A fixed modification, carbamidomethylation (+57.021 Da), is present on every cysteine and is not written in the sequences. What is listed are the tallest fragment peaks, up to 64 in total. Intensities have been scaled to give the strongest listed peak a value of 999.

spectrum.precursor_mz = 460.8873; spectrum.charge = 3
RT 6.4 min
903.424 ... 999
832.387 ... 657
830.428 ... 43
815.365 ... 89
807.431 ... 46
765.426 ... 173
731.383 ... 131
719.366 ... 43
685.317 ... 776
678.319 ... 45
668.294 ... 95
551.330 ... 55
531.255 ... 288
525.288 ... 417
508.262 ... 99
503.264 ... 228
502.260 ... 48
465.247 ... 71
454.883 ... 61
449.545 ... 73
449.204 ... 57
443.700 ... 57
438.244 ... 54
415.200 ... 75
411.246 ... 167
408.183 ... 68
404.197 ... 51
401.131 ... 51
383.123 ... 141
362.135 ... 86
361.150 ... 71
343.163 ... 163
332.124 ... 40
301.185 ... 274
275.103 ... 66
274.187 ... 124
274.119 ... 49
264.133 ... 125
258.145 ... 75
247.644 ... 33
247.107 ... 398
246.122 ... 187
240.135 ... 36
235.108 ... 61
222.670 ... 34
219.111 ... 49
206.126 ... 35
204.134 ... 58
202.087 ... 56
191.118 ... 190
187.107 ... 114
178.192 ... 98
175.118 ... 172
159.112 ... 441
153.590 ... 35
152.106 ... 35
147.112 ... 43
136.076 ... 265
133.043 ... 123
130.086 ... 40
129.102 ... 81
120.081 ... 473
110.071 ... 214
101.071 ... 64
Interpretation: QYSVAFCNHVR (prob. 99%)
PTMs: only the fixed ones; Precursor mass error: -0.3 ppm; Bonds covered: 7 of 10; Measured neutral mass: 1379.640 Da; Residues whose order the peaks leave open: Q1-V4
Fragment ions:
903.424 ... 999 "y7"
832.387 ... 657 "y6"
830.428 ... 43 "unknown"
815.365 ... 89 "y6-NH3"
807.431 ... 46 "unknown"
765.426 ... 173 "unknown"
731.383 ... 131 "unknown"
719.366 ... 43 "unknown"
685.317 ... 776 "y5"
678.319 ... 45 "b6-H2O"
668.294 ... 95 "y5-NH3"
551.330 ... 55 "unknown"
531.255 ... 288 "b5-H2O"
525.288 ... 417 "y4"
508.262 ... 99 "y4-NH3"
503.264 ... 228 "unknown"
502.260 ... 48 "unknown"
465.247 ... 71 "unknown"
454.883 ... 61 "precursor-H2O^3+"
449.545 ... 73 "unknown"
449.204 ... 57 "unknown"
443.700 ... 57 "y7-NH3^2+"
438.244 ... 54 "unknown"
415.200 ... 75 "unknown"
411.246 ... 167 "y3"
408.183 ... 68 "y6-NH3^2+"
404.197 ... 51 "unknown"
401.131 ... 51 "unknown"
383.123 ... 141 "unknown"
362.135 ... 86 "b3-NH3"
361.150 ... 71 "b3-H2O"
343.163 ... 163 "y5^2+"
332.124 ... 40 "unknown"
301.185 ... 274 "unknown"
275.103 ... 66 "b2-NH3"
274.187 ... 124 "y2"
274.119 ... 49 "b2-H2O"
264.133 ... 125 "a2"
258.145 ... 75 "internal-SVA"
247.644 ... 33 "unknown"
247.107 ... 398 "unknown"
246.122 ... 187 "unknown"
240.135 ... 36 "internal-SVA-H2O"
235.108 ... 61 "unknown"
222.670 ... 34 "unknown"
219.111 ... 49 "internal-AF"
206.126 ... 35 "y3^2+"
204.134 ... 58 "unknown"
202.087 ... 56 "unknown"
191.118 ... 190 "internal-AF-CO"
187.107 ... 114 "internal-SV"
178.192 ... 98 "unknown"
175.118 ... 172 "y1"
159.112 ... 441 "internal-SV-CO"
153.590 ... 35 "unknown"
152.106 ... 35 "unknown"
147.112 ... 43 "unknown"
136.076 ... 265 "Imm-Y"
133.043 ... 123 "Imm-C(cam)"
130.086 ... 40 "unknown"
129.102 ... 81 "unknown"
120.081 ... 473 "Imm-F"
110.071 ... 214 "Imm-H"
101.071 ... 64 "a1"

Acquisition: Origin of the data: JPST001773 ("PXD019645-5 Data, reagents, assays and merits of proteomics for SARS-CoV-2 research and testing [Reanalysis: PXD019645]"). Enzyme used for proteolysis: trypsin. MS used: Orbitrap Fusion Lumos.